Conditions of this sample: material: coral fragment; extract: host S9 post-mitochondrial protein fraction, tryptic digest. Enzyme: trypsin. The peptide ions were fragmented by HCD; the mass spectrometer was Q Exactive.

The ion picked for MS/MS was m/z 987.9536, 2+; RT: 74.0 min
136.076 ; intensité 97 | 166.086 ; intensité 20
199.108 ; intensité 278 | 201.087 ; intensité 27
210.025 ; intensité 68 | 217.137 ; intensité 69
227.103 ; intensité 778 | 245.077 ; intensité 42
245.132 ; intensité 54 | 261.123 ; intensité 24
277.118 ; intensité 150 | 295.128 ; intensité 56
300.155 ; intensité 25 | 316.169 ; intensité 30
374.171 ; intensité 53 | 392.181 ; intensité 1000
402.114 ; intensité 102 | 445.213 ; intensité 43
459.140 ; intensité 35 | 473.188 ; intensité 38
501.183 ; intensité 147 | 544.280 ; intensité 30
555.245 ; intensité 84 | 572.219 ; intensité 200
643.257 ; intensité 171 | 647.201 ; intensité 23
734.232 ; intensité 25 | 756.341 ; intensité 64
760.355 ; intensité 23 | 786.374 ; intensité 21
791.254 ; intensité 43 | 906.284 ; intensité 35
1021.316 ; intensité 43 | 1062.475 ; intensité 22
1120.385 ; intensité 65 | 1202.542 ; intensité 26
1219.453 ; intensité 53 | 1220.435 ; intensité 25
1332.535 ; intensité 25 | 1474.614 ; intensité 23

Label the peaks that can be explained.
136.076 is immonium Y, 166.086 is y1, 199.108 is internal PE-CO, 201.087 is internal AE, 217.137 is a2, 227.103 is internal PE, 245.132 is b2, 261.123 is internal YP, 277.118 is y2-H2O, 295.128 is y2, 300.155 is internal AEV, 316.169 is b3, 374.171 is y3-H2O, 392.181 is y3, 445.213 is b4, 544.280 is b5, 555.245 is y4, 760.355 is b7, 1062.475 is b10, 1202.542 is b12-H2O

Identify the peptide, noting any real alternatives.
MIAEVDTTNSGTISYPEF 99%